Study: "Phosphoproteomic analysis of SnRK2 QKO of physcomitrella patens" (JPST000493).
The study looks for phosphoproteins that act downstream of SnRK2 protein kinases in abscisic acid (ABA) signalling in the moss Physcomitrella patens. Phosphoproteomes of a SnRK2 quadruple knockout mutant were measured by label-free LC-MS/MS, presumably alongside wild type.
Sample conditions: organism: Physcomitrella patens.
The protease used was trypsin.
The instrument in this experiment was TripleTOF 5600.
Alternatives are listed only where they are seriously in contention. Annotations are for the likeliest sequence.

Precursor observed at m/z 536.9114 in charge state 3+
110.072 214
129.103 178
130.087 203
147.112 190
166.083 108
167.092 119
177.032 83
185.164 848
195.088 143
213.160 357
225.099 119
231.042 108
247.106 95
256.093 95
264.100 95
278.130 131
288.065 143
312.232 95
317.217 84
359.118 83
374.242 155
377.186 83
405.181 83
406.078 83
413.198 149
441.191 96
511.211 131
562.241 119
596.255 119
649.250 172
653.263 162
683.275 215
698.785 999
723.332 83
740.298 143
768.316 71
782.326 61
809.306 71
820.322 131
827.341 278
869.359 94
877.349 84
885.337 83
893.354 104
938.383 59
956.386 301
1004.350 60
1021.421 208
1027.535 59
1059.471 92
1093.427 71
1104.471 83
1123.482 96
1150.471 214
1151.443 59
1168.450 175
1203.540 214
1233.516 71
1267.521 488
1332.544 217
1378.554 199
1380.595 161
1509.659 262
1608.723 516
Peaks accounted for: 147.112 y1; 317.217 y3; 374.242 y4; 782.326 y5; 869.359 y6; 956.386 y7; 1093.427 y8; 1150.471 y9; 649.250 y10++; 698.785 y11++; 1509.659 y12; 213.160 b2; 312.232 b3; 129.103 y1-H2O; 130.087 y1-NH3; 938.383 y7-H2O; 1378.554 y11-H2O; 185.164 a2; 1608.723 parent; 167.092 GH-CO internal; 195.088 GH internal; 225.099 HS internal; 441.191 VM[+15.9949]GH internal; 110.072 Imm-H
Suggested sequence: VIVM[+15.9949]GHSSC[+305.0682]GGIK, probability 90%
PTMs: oxidation on M4 and glutathionylation on C9; Molecular formula: C64H109N19O23S3; Error: +1.1 ppm; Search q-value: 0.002